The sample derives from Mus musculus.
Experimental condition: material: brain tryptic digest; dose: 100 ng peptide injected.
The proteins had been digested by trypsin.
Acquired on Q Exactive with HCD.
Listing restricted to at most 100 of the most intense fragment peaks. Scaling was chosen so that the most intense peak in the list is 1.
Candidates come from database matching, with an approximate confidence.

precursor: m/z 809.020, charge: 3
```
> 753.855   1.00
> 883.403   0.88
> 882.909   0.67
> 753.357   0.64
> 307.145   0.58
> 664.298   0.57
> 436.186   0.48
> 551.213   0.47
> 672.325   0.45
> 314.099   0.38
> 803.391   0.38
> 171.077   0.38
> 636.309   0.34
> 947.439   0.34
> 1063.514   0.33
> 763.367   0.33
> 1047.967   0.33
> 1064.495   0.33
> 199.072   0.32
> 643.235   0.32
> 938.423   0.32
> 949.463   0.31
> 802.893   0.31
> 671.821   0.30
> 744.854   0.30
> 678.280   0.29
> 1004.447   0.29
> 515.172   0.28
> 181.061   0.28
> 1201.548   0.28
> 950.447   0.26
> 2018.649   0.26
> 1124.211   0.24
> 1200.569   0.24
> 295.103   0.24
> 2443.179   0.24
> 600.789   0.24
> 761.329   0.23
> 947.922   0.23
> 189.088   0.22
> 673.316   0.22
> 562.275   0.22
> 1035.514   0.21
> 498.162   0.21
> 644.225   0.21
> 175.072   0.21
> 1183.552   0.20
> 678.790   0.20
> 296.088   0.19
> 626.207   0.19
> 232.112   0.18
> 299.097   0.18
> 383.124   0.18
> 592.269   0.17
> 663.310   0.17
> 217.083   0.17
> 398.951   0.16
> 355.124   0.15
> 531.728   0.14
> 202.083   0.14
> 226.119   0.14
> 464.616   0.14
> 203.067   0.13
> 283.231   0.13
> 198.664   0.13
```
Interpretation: ESNSN[+0.9840]QC[+57.0215]VYAAHNSVVIDEC[+57.0215]K
Chance of being right: 45%
Competing matches: ESNSNQ[+0.9840]C[+57.0215]VYAAHNSVVIDEC[+57.0215]K - 45%; ESN[+0.9840]SNQC[+57.0215]VYAAHNSVVIDEC[+57.0215]K - 5%
Observed mass: 2424.038 Da
Fragment annotation, assuming the first: 175.072 [internal SN[+0.9840]-28], 189.088 [a2], 199.072 [b2-18], 202.083 [internal SN], 203.067 [internal SN[+0.9840]], 217.083 [b2], 307.145 [y2], 314.099 [b3-17], 436.186 [y3], 515.172 [b5-18], 551.213 [y4], 592.269 [y10-17(2+)], 600.789 [y10(2+)], 636.309 [y11(2+)], 643.235 [b6-18], 644.225 [b6-17], 663.310 [y12-17(2+)], 664.298 [y5], 671.821 [y12(2+)], 672.325 [y12(2+) isotope], 753.357 [y13(2+)], 753.855 [y13(2+) isotope], 763.367 [y6], 802.893 [y14(2+)], 803.391 [y14(2+) isotope], 882.909 [y15(2+)], 883.403 [y15(2+) isotope], 938.423 [y16-17(2+)], 949.463 [y8], 1004.447 [y17(2+)], 1047.967 [y18(2+)], 1063.514 [y9], 1183.552 [y10-17], 1200.569 [y10]